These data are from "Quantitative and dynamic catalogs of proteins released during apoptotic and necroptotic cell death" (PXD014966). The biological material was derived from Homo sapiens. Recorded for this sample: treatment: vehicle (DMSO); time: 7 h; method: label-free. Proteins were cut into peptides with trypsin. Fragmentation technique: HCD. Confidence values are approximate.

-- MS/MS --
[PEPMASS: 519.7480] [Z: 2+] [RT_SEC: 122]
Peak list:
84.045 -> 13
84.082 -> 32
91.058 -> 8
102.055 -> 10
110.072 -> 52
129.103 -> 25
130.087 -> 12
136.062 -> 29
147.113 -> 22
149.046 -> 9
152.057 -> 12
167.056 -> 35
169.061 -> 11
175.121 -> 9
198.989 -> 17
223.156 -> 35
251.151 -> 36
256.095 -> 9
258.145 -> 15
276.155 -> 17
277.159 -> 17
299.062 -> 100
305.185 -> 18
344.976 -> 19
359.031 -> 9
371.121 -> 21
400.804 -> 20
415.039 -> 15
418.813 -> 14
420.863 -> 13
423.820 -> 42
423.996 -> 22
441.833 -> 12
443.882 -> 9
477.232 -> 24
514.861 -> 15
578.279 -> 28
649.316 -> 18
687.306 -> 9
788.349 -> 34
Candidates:
- HLTHC(+57.02)QSR | 0.90
Mods: carbamidomethylation on C5; Molecular formula: C41H67N17O13S; Bond coverage: 3 of 7; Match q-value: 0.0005; Protein: Chromosome alignment-maintaining phosphoprotein 1 (CHAMP1, Q96JM3); Observed mass: 1037.481 Da; Residues whose order the peaks leave open: H1-L2, H4-S7
Fragment ions: imm H (110.07); b2 (251.15); a2 (223.16); y6 (788.35); imm Q-NH3 (84.05); y5 (687.31); y1 (175.12)
Probable co-eluting peptide: EGSDATGDGTK, 2+, precursor 519.22. Ions: y1 (147.11); y3 (305.19); y5 (477.23); y6 (578.28); y7 (649.32)